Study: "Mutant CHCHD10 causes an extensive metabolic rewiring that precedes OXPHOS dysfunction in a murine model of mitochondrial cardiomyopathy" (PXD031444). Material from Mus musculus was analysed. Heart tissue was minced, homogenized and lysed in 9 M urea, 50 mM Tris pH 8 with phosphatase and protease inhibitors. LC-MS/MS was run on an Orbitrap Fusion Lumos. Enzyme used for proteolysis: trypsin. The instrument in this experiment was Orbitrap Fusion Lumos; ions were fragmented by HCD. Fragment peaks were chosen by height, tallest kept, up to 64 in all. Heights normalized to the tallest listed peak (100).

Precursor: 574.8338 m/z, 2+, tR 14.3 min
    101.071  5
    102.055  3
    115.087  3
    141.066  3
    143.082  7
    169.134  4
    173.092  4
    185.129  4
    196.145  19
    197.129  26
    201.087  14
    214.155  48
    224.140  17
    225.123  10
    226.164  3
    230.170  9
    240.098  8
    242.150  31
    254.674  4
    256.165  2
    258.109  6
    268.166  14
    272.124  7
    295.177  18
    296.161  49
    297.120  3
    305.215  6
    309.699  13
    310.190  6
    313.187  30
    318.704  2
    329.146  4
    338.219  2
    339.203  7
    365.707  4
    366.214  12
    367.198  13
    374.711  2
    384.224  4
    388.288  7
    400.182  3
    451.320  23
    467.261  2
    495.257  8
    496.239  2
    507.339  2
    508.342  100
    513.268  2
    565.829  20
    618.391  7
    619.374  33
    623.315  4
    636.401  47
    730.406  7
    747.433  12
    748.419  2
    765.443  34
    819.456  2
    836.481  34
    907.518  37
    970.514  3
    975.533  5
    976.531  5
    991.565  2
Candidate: QLAAEQGK[TMTpro] (99%)
Theoretical neutral mass: 1147.6522 Da
Precursor error: +0.8 ppm
Intensity explained: 82%
Protein match: Electron transfer flavoprotein-ubiquinone oxidoreductase, mitochondrial (Etfdh, Q921G7)
Assigned peaks: a1 = 101.071 | immonium E = 102.055 | int(AA-CO) = 115.087 | int(AA) = 143.082 | int(AE-CO) = 173.092 | int(LA) = 185.129 | int(AE) = 201.087 | a2 = 214.155 | b2-H2O = 224.140 | b2-NH3 = 225.123 | int(EQ-H2O) = 240.098 | b2 = 242.150 | int(LAA) = 256.165 | int(EQ) = 258.109 | int(AAE) = 272.124 | b3-H2O = 295.177 | b3-NH3 = 296.161 | cleaved tag = 305.215 | b3 = 313.187 | int(AEQ) = 329.146 | b4-H2O = 366.214 | b4-NH3 = 367.198 | y4-NH3^2+ = 374.711 | b4 = 384.224 | int(AAEQ) = 400.182 | y1 = 451.320 | b5-H2O = 495.257 | b5-NH3 = 496.239 | y2 = 508.342 | b5 = 513.268 | precursor-H2O^2+ = 565.829 | y3-H2O = 618.391 | y3-NH3 = 619.374 | b6-H2O = 623.315 | y3 = 636.401 | y4-H2O = 747.433 | y4-NH3 = 748.419 | y4 = 765.443 | y5-NH3 = 819.456 | y5 = 836.481 | y6 = 907.518